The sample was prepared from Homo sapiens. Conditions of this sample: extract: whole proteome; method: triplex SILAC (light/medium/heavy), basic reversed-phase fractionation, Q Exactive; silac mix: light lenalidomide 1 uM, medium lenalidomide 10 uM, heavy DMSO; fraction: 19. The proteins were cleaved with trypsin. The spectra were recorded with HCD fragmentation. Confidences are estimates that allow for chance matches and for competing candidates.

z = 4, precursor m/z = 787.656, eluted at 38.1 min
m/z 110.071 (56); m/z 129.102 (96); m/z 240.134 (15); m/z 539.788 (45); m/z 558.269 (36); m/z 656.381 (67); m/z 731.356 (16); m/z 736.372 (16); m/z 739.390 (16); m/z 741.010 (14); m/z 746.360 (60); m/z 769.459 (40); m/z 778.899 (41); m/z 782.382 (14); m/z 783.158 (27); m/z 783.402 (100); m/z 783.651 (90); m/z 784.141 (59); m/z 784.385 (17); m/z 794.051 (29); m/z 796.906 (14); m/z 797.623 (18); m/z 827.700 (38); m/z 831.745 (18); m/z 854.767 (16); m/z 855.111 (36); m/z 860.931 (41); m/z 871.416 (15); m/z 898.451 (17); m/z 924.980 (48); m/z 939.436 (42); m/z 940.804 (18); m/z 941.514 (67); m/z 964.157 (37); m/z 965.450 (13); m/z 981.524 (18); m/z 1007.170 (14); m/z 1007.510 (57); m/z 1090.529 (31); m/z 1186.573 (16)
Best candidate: KEAQELSQNSAIKQDAQSLHGDIPQKQR - 90%
Mods: none; Chemical formula: C131H219N43O47; Intensity explained: 55%; Bond coverage: 13 of 27; Organism: Homo sapiens; Precursor neutral mass: 3146.595 Da
What each peak is:
656.381  y5
769.459  y6
941.514  y8
539.788  y9 2+
739.390  y13 2+
796.906  y14 2+
860.931  y15 2+
924.980  y16 2+
981.524  y17 2+
854.767  y23 3+
964.157  y26 3+
1007.170  y27 3+
558.269  b10 2+
1186.573  b11
736.372  b20 3+
240.134  b2-H2O
783.158  prec-H2O 4+
783.402  prec-NH3 4+
110.071  imm(H)
783.651  prec-NH3 4+ isotope